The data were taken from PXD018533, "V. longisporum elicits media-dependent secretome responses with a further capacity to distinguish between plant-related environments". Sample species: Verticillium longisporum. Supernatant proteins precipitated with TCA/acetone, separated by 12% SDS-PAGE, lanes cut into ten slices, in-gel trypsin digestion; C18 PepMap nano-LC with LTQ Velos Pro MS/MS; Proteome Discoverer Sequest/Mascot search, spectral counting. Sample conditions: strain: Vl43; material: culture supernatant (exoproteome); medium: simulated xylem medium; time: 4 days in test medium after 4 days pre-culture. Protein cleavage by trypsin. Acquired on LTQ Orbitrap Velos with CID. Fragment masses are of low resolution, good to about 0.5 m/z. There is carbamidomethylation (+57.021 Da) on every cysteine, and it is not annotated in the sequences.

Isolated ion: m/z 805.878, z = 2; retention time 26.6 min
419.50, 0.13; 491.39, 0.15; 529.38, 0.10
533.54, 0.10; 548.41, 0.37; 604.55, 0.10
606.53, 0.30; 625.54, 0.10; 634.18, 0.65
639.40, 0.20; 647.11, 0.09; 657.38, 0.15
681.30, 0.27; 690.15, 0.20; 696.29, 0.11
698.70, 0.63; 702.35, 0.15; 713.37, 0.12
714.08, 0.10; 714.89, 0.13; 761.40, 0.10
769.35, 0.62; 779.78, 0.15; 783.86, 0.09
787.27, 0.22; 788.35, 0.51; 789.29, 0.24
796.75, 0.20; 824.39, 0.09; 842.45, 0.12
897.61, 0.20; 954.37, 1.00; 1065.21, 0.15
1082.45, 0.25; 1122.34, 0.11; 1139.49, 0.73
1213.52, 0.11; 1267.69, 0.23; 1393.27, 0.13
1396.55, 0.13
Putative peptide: TLEQGQGQYDCLAK (0.99)
Mods: only the fixed ones
Matched intensity: 62%
Cleavages seen: 9 of 13
Measured neutral mass: 1609.741 Da
Peak labels:
491.39,y4
606.53,y5
769.35,y6
897.61,y7
954.37,y8
1082.45,y9
1139.49,y10
1267.69,y11
634.18,y11(2+)
1396.55,y12
698.70,y12(2+)
529.38,b5
657.38,b6
842.45,b8
639.40,b6-H2O
696.29,b7-H2O
824.39,b8-H2O
796.75,parent-H2O(2+)